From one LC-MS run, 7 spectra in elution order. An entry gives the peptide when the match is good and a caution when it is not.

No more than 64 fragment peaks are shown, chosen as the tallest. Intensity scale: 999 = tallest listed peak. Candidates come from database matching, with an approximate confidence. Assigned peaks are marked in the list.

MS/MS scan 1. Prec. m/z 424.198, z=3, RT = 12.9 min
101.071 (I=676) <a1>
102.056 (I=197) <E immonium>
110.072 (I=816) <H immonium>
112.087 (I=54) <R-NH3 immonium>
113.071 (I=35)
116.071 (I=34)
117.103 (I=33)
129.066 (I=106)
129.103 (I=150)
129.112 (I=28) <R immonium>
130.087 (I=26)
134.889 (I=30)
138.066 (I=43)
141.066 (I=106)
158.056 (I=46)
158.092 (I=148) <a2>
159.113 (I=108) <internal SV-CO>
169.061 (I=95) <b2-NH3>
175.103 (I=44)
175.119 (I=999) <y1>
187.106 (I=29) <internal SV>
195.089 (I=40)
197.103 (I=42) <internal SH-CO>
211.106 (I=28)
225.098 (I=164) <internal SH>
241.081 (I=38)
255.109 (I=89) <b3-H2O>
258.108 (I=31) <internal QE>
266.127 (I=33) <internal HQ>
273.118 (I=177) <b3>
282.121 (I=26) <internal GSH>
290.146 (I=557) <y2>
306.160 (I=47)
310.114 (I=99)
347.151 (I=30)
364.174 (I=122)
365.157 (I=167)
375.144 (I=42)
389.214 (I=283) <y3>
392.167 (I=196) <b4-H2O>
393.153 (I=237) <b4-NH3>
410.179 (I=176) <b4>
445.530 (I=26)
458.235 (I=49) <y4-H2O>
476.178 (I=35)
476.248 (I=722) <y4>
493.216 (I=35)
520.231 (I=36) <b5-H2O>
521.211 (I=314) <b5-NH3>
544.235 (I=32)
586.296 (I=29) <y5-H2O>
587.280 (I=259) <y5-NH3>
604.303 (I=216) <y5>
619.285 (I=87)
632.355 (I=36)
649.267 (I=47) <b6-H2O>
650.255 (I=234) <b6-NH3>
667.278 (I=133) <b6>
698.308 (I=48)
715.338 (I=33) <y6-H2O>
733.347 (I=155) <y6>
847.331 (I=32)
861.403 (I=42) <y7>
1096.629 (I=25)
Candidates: {"QGSHQEQSVDR": 0.99}
Mods: none | Explained intensity: 82%

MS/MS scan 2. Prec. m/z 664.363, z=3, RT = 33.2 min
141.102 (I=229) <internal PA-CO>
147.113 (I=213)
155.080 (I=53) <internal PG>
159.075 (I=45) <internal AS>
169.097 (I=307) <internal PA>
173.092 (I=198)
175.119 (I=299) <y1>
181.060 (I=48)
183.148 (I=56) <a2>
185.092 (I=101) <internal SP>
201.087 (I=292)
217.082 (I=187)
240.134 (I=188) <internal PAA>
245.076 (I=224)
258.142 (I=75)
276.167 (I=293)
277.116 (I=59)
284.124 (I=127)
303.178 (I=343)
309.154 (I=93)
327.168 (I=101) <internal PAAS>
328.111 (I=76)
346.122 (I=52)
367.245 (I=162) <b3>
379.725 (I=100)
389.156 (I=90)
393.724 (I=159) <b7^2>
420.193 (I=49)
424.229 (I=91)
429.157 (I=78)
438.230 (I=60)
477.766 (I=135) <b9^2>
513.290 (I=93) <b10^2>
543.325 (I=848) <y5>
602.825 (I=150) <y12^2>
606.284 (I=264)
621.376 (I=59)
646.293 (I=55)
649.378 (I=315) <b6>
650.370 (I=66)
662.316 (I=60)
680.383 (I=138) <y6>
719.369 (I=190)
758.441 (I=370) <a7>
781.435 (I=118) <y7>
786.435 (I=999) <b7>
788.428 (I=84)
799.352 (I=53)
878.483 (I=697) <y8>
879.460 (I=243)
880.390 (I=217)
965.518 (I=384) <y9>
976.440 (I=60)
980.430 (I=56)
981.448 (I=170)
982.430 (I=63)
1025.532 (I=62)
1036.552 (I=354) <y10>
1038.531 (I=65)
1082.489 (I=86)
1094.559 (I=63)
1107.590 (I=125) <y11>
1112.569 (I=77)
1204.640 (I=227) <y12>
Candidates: {"PIRPGQHPAASPTHPSAIR with an M+1 precursor": 0.90}
Mods: none | Explained intensity: 58%

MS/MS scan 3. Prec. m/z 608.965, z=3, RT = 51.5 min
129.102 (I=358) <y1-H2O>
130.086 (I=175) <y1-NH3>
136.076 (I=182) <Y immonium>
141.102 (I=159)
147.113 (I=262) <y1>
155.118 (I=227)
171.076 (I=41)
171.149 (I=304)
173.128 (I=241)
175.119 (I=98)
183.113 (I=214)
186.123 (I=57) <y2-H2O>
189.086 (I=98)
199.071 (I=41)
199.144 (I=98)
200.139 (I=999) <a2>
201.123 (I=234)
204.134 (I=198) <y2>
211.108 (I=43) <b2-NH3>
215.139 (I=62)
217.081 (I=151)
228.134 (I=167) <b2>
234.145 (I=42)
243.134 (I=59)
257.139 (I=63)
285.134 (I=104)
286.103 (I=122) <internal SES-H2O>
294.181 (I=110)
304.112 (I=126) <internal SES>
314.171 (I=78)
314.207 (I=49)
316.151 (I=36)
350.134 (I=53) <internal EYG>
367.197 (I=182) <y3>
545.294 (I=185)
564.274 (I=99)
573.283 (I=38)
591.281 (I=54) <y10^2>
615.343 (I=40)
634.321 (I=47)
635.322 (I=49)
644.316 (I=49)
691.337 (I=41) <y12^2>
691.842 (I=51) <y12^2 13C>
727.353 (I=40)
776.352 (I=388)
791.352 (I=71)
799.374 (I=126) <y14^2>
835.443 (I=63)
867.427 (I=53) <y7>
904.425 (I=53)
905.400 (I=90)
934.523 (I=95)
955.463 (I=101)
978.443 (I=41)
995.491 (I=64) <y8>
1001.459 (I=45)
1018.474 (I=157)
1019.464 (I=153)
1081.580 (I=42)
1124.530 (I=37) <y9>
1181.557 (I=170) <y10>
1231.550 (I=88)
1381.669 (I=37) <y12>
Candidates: {"NISESLGEQNRTEYGK": 0.99}
Mods: none | Explained intensity: 44%

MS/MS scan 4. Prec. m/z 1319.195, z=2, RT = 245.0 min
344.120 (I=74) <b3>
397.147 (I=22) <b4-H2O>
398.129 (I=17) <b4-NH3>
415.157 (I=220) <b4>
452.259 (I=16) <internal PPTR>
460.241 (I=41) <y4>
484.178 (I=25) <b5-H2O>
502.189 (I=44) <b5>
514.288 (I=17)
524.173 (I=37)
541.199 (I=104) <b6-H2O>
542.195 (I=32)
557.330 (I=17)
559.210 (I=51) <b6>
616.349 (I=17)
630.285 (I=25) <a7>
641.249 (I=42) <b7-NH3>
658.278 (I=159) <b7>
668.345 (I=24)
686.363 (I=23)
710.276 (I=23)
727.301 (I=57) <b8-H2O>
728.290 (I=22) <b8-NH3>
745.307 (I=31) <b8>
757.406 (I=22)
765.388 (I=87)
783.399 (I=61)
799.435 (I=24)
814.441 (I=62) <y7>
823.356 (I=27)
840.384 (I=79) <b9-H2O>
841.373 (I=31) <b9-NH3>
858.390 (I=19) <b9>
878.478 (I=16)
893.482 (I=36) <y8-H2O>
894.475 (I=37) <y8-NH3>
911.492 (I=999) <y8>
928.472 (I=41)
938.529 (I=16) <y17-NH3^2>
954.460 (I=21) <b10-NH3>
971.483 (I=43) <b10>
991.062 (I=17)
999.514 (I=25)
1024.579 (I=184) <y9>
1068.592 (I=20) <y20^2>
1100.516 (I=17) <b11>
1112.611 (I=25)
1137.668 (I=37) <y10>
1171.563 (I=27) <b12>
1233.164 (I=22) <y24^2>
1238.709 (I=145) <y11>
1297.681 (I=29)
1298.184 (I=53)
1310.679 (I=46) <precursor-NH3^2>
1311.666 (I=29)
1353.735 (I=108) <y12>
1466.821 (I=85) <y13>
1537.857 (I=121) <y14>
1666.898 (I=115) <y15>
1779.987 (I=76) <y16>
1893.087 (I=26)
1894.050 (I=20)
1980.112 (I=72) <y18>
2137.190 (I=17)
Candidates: {"[+43.0058]-EGNASGVSLLEALDTILPPTRPTDK": 0.99}
Mods: carbamylation on the N-terminus | Explained intensity: 83%

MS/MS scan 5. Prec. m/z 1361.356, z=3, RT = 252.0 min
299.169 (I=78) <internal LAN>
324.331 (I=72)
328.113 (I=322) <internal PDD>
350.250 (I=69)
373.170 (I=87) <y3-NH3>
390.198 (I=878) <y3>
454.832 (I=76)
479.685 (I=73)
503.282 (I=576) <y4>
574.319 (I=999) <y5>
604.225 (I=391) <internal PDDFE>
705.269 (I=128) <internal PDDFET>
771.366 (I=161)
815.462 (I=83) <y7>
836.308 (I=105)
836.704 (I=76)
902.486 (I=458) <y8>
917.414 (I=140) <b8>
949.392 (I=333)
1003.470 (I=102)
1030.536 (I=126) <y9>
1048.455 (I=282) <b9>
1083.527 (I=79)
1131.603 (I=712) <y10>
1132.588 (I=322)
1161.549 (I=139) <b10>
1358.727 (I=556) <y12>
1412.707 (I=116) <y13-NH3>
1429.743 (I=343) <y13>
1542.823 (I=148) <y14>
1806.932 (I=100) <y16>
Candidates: {"IVPDDFETMLNSNINDLLMVTYLANLTQSQIALNEK with an M+1 precursor": 0.70, "IVPDDFETMLNSNIN[+0.9840]DLLMVTYLANLTQSQIALNEK": 0.05, "IVPDDFETMLNSN[+0.9840]INDLLMVTYLANLTQSQIALNEK": 0.05, "IVPDDFETMLN[+0.9840]SNINDLLMVTYLANLTQSQIALNEK": 0.05}

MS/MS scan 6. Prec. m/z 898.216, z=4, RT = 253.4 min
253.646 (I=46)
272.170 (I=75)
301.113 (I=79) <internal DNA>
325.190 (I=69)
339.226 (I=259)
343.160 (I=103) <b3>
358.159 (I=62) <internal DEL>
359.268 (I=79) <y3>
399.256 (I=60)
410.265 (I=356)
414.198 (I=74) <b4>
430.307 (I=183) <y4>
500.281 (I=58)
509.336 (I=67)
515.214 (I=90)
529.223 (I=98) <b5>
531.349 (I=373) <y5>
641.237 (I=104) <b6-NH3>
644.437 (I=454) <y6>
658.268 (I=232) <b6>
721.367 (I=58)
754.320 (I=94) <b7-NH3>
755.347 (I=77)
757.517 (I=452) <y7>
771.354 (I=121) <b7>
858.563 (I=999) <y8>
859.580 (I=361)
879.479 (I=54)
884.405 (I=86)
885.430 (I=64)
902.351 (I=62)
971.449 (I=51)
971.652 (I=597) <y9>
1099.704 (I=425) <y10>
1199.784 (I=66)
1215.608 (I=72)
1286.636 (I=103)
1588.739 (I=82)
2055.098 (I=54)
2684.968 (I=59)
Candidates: {"IDNADELLESFLEGFHDESTQVQLTLLTAIVK with an M+1 precursor": 0.90}
Mods: none | Explained intensity: 66%

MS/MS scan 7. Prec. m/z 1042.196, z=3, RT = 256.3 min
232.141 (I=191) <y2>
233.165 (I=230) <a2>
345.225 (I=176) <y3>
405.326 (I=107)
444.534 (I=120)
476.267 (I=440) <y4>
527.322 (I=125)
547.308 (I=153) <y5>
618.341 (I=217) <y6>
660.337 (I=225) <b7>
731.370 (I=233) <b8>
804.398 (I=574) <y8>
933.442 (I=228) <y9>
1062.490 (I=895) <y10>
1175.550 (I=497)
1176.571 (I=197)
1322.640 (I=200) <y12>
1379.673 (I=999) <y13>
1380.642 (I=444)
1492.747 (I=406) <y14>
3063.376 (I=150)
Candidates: {"LFADAAAALQGFQTQVLGFIEEGEAAMLGR": 0.90}
Mods: none | Explained intensity: 76%

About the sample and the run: The sample analysed here came from Homo sapiens. Recorded for this sample: material: cell line; strain: OVKATE. The sample was digested using trypsin. Fragmentation | HCD.